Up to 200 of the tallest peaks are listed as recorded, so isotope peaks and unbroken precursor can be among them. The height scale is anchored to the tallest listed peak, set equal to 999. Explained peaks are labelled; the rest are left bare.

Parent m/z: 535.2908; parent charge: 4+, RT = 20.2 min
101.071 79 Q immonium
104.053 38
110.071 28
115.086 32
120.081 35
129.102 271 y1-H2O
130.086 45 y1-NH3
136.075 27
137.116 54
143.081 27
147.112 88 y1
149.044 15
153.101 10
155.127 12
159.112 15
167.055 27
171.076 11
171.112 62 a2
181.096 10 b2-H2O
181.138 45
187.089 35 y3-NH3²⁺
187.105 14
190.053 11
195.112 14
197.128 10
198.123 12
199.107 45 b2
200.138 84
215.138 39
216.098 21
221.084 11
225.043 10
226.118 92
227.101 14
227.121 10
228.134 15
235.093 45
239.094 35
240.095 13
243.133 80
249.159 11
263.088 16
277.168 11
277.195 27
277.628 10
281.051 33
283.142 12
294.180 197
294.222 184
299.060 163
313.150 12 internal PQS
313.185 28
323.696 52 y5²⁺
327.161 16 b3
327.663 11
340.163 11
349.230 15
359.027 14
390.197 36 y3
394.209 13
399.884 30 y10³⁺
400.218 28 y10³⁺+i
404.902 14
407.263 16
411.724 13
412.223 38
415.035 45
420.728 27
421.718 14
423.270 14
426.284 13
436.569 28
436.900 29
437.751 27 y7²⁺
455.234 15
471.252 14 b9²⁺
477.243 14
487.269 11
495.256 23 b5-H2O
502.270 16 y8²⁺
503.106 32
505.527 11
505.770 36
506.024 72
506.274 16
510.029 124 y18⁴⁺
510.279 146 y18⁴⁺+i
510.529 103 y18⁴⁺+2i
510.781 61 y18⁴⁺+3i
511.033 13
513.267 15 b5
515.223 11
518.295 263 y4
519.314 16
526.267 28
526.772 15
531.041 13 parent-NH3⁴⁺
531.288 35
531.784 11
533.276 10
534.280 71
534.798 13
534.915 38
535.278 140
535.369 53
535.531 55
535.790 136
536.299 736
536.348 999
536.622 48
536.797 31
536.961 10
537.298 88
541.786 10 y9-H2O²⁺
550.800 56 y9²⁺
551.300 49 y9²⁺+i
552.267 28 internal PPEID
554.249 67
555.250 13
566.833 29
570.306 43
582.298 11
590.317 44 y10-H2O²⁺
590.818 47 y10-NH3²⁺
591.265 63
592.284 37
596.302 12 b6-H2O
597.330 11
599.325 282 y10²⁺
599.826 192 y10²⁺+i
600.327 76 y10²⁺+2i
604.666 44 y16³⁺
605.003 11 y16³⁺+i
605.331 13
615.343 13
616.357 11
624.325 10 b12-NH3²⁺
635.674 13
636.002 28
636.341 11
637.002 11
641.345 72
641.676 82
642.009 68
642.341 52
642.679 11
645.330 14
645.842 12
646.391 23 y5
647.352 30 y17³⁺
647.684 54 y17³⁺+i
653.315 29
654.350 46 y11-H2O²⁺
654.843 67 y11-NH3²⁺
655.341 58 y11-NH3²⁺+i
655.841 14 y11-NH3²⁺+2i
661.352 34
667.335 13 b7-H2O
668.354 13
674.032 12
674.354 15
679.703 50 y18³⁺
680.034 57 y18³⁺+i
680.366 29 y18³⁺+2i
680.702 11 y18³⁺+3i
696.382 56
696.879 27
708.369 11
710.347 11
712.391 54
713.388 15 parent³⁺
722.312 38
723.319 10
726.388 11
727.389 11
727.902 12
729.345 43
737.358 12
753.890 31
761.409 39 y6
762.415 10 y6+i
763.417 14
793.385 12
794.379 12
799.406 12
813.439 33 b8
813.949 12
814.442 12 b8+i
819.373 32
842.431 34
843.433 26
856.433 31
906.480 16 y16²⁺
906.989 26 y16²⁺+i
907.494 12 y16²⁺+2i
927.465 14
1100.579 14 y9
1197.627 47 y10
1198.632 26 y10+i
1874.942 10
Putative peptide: TPQSVTAKQPPEIDKKNEK
Conf.: 99%
Formula: C92H156N26O32 | Theoretical neutral mass: 2137.1379 Da | Protein match: Protein LYRIC (MTDH, Q86UE4) | Location: 143-161 | Observed mass: 2137.134 Da | Residues the ladder does not order: S4-V5, T6-K8, N17-E18

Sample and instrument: The specimen is from Homo sapiens. Recorded for this sample: extract: whole proteome; method: triplex SILAC (light/medium/heavy), basic reversed-phase fractionation, Q Exactive; silac mix: light lenalidomide 1 uM, medium lenalidomide 10 uM, heavy DMSO; fraction: 13. Cleavage enzyme: trypsin. The data were collected using HCD fragmentation.